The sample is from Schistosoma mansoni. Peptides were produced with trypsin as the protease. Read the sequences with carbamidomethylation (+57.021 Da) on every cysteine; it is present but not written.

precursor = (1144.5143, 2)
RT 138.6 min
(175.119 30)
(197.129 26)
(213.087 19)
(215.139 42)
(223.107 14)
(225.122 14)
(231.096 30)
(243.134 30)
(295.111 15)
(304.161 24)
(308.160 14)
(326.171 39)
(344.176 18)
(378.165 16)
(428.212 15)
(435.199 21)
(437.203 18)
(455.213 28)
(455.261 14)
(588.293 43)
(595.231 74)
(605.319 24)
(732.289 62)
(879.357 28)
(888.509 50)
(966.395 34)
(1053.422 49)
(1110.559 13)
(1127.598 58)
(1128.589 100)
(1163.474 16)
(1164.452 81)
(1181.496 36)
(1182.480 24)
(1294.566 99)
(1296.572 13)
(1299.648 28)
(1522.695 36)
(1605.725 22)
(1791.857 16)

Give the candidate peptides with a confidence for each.
EITEFM[Oxidation]NLIQSSFHCCGAK (confidence 0.99)

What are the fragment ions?
435.20: y4
595.23: y5
732.29: y6
879.36: y7
966.40: y8
1053.42: y9
1294.57: y11
243.13: b2
1163.47: y10-H2O
1164.45: y10-NH3
225.12: b2-H2O
326.17: b3-H2O
455.21: b4-H2O
215.14: a2
213.09: TE-H2O internal
231.10: TE internal
295.11: FM[Oxidation] internal
378.17: TEF internal

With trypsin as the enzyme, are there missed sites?
The peptide contains none.

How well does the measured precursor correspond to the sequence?
With a calculated m/z of 1144.5109, the error comes to +3.0 ppm.

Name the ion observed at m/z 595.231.
The m/z 595.231 peak is y5, meaning the last 5 residues (CCGAK), charge 1+.

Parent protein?
23 kDa integral membrane protein (P19331), residues 130 to 148 (other genes whose proteins hold it: 1).